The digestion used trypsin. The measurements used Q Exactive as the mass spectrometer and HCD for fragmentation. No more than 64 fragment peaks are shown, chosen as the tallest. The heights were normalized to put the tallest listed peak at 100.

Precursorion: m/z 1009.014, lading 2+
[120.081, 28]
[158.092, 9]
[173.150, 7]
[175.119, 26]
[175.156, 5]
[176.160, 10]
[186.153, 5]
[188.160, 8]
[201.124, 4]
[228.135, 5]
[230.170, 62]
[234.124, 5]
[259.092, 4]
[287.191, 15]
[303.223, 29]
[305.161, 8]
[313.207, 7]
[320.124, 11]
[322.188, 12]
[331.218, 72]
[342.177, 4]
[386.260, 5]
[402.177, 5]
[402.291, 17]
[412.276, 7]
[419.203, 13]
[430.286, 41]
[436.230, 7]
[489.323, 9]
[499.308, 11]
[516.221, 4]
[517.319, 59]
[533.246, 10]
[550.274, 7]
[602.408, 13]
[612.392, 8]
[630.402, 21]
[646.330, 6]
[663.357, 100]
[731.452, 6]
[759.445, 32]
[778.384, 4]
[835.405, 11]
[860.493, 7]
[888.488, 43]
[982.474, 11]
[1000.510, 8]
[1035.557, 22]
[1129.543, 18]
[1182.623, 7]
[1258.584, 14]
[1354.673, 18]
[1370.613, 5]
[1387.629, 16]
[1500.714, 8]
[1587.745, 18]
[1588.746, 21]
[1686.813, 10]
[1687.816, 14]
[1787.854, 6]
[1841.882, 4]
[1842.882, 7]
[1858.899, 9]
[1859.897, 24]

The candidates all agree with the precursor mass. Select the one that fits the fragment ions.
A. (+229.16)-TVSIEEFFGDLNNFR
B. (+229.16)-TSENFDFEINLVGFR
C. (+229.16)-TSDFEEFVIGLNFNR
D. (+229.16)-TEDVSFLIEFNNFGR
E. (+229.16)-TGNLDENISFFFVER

A = (+229.16)-TVSIEEFFGDLNNFR.

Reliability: confident, 99%
Fragment assignments: y1 at 175.12, y2 at 322.19, y3 at 436.23, y4 at 550.27, y5 at 663.36, y6 at 778.38, y7 at 835.41, y8 at 982.47, y9 at 1129.54, y10 at 1258.58, y11 at 1387.63, y12 at 1500.71, y13 at 1587.75, y14 at 1686.81, b1 at 331.22, b2 at 430.29, b3 at 517.32, b4 at 630.40, b5 at 759.45, b6 at 888.49, b7 at 1035.56, b8 at 1182.62, b10 at 1354.67, y1-NH3 at 158.09, y2-NH3 at 305.16, y3-NH3 at 419.20, y4-NH3 at 533.25, y5-NH3 at 646.33, y11-NH3 at 1370.61, b2-H2O at 412.28, b3-H2O at 499.31, b4-H2O at 612.39, a1 at 303.22, a2 at 402.29, a3 at 489.32, a4 at 602.41, a5 at 731.45, a6 at 860.49, precursor-NH3++ at 1000.51, int. SI at 201.12, int. LN at 228.14, int. EE at 259.09, int. FGD at 320.12, int. LNN at 342.18, imm(F) at 120.08, intact tag at 230.17, y13 iso1 at 1588.75, y14 iso1 at 1687.82